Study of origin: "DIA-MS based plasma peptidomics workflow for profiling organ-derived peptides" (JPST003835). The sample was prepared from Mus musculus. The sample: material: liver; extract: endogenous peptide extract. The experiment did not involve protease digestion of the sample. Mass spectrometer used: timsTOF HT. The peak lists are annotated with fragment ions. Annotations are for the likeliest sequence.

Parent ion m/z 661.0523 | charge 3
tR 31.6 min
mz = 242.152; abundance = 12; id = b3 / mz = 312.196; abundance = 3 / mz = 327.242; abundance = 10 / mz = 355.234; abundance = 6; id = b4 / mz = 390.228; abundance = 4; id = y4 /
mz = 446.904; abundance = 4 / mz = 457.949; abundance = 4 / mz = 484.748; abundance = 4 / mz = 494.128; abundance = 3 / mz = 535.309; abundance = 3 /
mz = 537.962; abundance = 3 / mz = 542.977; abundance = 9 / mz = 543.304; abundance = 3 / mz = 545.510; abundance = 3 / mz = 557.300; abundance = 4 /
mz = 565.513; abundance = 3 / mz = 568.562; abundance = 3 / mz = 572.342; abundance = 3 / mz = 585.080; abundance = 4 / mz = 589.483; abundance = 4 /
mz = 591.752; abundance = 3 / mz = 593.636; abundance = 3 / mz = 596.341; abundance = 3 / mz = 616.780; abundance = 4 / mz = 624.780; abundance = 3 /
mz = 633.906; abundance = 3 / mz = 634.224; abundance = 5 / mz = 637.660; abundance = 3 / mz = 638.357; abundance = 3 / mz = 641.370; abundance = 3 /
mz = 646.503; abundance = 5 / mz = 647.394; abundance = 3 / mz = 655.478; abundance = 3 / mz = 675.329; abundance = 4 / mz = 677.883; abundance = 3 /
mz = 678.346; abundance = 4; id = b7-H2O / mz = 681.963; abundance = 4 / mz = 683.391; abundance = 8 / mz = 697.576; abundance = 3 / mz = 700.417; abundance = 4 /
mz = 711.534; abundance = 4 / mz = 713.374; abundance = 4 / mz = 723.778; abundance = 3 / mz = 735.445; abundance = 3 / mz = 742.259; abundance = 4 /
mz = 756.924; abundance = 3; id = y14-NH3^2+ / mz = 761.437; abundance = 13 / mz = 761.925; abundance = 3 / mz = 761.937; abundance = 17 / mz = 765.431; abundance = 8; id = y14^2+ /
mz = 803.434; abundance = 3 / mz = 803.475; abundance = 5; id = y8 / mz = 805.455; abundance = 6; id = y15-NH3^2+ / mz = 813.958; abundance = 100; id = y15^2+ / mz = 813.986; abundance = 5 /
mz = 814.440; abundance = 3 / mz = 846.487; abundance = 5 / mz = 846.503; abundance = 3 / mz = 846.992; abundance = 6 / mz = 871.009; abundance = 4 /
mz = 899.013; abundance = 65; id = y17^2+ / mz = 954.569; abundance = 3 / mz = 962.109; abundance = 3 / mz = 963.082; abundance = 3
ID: AIGLPEDLIQKGKDIKGVS 90%
Modifications: none | Formula: C88H153N23O28 | Mass error: +4.8 ppm | Bonds covered: 6 of 18 | Protein match: Fatty acid-binding protein, liver (Fabp1, P12710) | Position in protein: 21-39 | Protein's organism: Mus musculus